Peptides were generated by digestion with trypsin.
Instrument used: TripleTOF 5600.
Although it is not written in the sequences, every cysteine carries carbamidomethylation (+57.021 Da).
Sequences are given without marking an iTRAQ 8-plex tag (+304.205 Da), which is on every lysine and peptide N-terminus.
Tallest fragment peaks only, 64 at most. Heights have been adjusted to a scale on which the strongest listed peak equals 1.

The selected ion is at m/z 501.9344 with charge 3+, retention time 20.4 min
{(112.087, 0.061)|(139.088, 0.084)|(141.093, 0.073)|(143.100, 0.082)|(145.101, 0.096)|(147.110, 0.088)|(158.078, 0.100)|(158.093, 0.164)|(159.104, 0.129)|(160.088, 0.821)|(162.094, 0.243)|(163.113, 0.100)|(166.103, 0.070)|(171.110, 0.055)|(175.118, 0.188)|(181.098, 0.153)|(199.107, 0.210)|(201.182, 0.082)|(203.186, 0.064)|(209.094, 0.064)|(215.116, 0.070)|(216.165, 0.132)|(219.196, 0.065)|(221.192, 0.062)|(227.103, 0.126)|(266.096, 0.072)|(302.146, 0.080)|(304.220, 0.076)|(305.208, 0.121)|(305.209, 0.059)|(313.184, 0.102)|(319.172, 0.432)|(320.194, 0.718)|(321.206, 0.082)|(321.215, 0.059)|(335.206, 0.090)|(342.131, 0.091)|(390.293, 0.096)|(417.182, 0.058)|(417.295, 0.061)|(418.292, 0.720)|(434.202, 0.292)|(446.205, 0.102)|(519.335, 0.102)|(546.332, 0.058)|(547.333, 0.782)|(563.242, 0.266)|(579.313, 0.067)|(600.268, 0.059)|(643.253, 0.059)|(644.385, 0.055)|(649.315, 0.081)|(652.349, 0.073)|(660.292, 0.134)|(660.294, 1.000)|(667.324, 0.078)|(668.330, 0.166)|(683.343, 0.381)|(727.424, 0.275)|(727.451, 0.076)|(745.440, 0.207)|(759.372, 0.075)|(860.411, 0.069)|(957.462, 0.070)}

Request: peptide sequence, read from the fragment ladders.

The neutral mass calculated from the precursor m/z 501.9344 and charge 3+ is 1502.781 Da.

Beginning at water plus a proton (19.018), read the y ions from the C-terminus:
y1 175.118: +156.100 = R
y3 319.172: +144.054 = tentatively G + S, order unknown
y4 434.202: +115.030 = D
y5 563.242: +129.040 = E
y6 660.294: +97.052 = P
y7 759.372: +99.078 = V
y8 860.411: +101.039 = T
y9 957.462: +97.051 = P
MH+ exceeds the last y ion by 546.33, corresponding to tentatively E + L/I, or N + Q, after taking off the terminal +304.21, order unknown

Reading from the N-terminal end, the b series starts at a proton (1.007):
b1 418.292: +417.285 = L/I with the terminal +304.21
b2 547.333: +129.041 = E
b3 644.385: +97.052 = P
b4 745.440: +101.055 = T

Combined: LEPTVPED[gap 144.054]R. These steps give only the mass of each gap. Mass does not tell L from I, so L stands for either.

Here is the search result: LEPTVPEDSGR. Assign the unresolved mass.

144.054 = SG (calculated 144.053)
Whole peptide: calculated 1502.788 Da, measured 1502.781.

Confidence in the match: 99%
Explained peaks: y1 175.118, y3 319.172, y3++ 160.088, y4 434.202, y5 563.242, y6 660.294, y7 759.372, y8 860.411, y9 957.462, b1 418.292, b2 547.333, b3 644.385, b4 745.440, y1-NH3 158.093, y2-NH3 215.116, y3-NH3 302.146, y4-NH3++ 209.094, b4-H2O 727.424, int PT-H2O 181.098, int PT 199.107, int EP 227.103, int PED 342.131, immonium R-NH3 112.087